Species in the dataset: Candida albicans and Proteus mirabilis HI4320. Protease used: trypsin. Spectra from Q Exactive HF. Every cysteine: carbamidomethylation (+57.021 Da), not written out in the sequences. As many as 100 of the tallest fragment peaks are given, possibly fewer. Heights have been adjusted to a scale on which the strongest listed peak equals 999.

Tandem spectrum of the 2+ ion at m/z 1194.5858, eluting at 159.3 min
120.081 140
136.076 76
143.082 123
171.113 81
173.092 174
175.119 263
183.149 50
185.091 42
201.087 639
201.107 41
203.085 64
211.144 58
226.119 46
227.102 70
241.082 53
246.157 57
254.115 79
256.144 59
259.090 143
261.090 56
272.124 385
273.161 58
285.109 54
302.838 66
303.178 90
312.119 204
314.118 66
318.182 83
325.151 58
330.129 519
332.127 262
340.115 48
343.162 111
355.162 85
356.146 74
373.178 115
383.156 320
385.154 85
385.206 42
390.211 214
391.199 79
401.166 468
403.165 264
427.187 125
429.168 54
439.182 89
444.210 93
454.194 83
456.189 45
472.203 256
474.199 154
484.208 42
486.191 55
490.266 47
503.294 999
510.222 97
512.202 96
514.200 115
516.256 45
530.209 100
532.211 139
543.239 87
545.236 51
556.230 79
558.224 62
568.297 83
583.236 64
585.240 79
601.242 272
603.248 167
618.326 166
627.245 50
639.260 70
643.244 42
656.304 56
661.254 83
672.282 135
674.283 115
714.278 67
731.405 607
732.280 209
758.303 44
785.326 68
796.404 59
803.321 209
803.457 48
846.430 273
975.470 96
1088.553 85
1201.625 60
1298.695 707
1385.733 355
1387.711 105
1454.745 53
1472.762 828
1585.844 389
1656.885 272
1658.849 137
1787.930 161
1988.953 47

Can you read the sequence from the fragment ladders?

Taking the precursor at m/z 1194.5858 with its charge of 2+, we get a neutral mass of 2387.157 Da.

The y ions, taken from the C-terminus, build up from water plus a proton (19.018):
y1 175.119: +156.101 = R
y2 246.157: +71.038 = A
y3 303.178: +57.021 = G
y4 390.211: +87.033 = S
y5 503.294: +113.083 = L/I
y6 618.326: +115.032 = D
y7 731.405: +113.079 = L/I
y8 846.430: +115.025 = D
y9 975.470: +129.040 = E
y10 1088.553: +113.083 = L/I
y11 1201.625: +113.072 = L/I
y12 1298.695: +97.070 = P
y13 1385.733: +87.038 = S
y14 1472.762: +87.029 = S
y15 1585.844: +113.082 = L/I
y16 1656.885: +71.041 = A
y17 1787.930: +131.045 = M
MH+ minus the last y ion: 600.23 = a gap (residues unknown)

Starting from a proton (1.007), the b series reads from the N-terminus:
b2 201.087: +200.080 = tentatively A + E, order unknown
b3 330.129: +129.042 = E
b4 401.166: +71.037 = A
b5 472.203: +71.037 = A
b6 601.242: +129.039 = E
b7 732.280: +131.038 = M
b8 803.321: +71.041 = A

The steps fix [gap 200.080]EAAEMALSSPLLEDLDLSGAR, where a mass stands for residues that they leave open. L stands for leucine or isoleucine, which have the same mass.

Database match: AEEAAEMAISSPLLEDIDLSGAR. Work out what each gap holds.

AE accounts for the 200.080 gap (calc. 200.080).
Total: 2387.153 Da calculated, 2387.157 Da from the precursor.

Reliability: 99%
Fragment annotation:
ion	m/z
int AA	143.082
a2	173.092
y1	175.119
int PL-CO	183.149
int SP	185.091
b2	201.087
int MA	203.085
int PL	211.144
int EE-H2O	241.082
y2	246.157
int EAA-H2O	254.115
int EE	259.090
int EM	261.090
int EAA	272.124
y3	303.178
b3-H2O	312.119
int AEM-H2O	314.118
b3	330.129
int AEM	332.127
y4-NH3	373.178
b4-H2O	383.156
int ISSP	385.206
y4	390.211
b4	401.166
int AAEM	403.165
a5	444.210
b5-H2O	454.194
b5	472.203
y5	503.294
int PLLED	568.297
b6-H2O	583.236
b6	601.242
y6	618.326
b7-H2O	714.278
y7	731.405
b7	732.280
b8-H2O	785.326
b8	803.321
y8	846.430
y9	975.470
y10	1088.553
y11	1201.625
y12	1298.695
y13	1385.733
y14-H2O	1454.745
y14	1472.762
y15	1585.844
y16	1656.885
y17	1787.930